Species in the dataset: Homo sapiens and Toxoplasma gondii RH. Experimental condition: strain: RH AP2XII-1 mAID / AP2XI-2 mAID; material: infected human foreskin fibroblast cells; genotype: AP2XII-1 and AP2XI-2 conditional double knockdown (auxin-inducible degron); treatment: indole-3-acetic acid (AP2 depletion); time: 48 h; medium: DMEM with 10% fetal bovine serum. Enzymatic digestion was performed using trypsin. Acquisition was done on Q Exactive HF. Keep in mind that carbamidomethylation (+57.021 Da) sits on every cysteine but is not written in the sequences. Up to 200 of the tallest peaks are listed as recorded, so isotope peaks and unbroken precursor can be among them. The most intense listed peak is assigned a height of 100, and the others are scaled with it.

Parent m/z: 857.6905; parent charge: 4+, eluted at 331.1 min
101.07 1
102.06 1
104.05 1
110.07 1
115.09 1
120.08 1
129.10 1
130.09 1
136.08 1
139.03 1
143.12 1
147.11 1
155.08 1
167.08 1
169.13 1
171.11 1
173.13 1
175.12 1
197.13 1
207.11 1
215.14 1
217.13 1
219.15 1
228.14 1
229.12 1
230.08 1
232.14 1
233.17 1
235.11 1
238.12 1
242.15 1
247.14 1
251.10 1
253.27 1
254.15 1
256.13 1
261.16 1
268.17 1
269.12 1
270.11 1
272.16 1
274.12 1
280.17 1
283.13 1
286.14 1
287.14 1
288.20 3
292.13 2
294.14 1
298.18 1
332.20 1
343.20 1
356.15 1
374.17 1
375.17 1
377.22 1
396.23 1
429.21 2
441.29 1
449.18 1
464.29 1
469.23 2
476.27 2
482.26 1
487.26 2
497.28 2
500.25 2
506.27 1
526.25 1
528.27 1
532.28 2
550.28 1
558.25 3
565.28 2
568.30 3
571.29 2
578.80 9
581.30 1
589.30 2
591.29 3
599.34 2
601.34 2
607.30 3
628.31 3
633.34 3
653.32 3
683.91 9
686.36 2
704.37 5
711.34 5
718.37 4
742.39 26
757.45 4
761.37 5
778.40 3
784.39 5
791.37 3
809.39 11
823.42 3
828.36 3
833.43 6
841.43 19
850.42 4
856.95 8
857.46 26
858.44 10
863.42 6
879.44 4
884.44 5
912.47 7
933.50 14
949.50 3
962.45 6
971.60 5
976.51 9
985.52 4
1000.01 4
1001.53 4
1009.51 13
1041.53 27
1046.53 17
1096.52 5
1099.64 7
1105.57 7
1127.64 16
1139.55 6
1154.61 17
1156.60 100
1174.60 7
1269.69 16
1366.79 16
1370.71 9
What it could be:
* AYGLTTPEEIVAPSLMAQNATLPFAHIDMLGR (very high, 99%)
Mods: none
Molecular formula: C153H243N39O46S2
Theoretical neutral mass: 3426.7316 Da
Backbone bonds with an ion: 17 of 31
Organism: Toxoplasma gondii
Interpreted peaks: 175.12 y1; 232.14 y2; 476.27 y4; 591.29 y5; 841.43 y7; 912.47 y8; 1156.60 y10; 578.80 y10^2; 1269.69 y11; 1370.71 y12; 778.40 y14^2; 1000.01 y18^2; 235.11 b2; 292.13 b3; 607.30 b6; 704.37 b7; 962.45 b9; 1174.60 b11; 823.42 y7-H2O; 1041.53 y9-H2O; 1139.55 y10-NH3; 833.43 y15-H2O^2; 274.12 b3-H2O; 589.30 b6-H2O; 686.36 b7-H2O; 207.11 a2; 143.12 int. GL-CO; 171.11 int. GL; 197.13 int. LT-H2O; 215.14 int. LT; 229.12 int. ID; 238.12 int. APS-H2O; 254.15 int. GLT-H2O; 256.13 int. APS; 268.17 int. VAP; 272.16 int. GLT; 280.17 int. PSL-H2O; 298.18 int. PSL; 356.15 int. PEE; 500.25 int. PSLMA; 568.30 int. PEEIV; 628.31 int. PSLMAQ; 101.07 imm. Q; 102.06 imm. E; 104.05 imm. M; 110.07 imm. H; 120.08 imm. F; 136.08 imm. Y